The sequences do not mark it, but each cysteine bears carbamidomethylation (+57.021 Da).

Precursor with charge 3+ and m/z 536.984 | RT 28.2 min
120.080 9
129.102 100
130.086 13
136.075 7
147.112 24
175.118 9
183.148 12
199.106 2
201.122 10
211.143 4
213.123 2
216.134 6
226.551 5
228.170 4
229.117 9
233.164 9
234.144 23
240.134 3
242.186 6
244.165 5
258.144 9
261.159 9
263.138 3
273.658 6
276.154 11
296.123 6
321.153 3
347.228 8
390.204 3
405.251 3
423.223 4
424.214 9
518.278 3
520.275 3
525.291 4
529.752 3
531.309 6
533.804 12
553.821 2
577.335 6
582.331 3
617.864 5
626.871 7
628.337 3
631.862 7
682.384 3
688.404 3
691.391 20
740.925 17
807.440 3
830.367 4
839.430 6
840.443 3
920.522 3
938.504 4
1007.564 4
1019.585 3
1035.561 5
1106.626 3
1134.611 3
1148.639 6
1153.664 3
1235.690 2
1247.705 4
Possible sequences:
1) KVEVSGVRPNPVLSK - 99%
Mods: none
Chemical formula: C71H125N21O21
Theoretical neutral mass: 1607.9359 Da
Explained intensity: 55%
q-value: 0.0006
From protein: Fe-dependent oxidoreductase, alcohol dehydrogenase (Ferpe_1959, H9UER4)
Residues: 63-77
Observed mass: 1607.930 Da
Cleavage: one end was not made by the enzyme
Order taken from the database: S5-N10
Annotation: y1-H2O 129.102, y1-NH3 130.086, y1 147.112, b2-NH3 211.143, y2-H2O 216.134, b2 228.170, y2 234.144, y3 347.228, b10-NH3++ 525.291, p-NH3+++ 531.309, b10++ 533.804, y11++ 577.335, b11++ 582.331, y12-H2O++ 617.864, y12++ 626.871, b12++ 631.862, b13++ 688.404, y13++ 691.391, y14++ 740.925, y11 1153.664

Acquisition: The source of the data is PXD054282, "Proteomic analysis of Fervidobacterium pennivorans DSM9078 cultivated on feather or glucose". Species sampled: Fervidobacterium pennivorans DSM 9078. Recorded for this sample: strain: DSM 9078; genome: CP003260. Enzyme used for proteolysis: trypsin. Spectra were acquired on Orbitrap Exploris 480.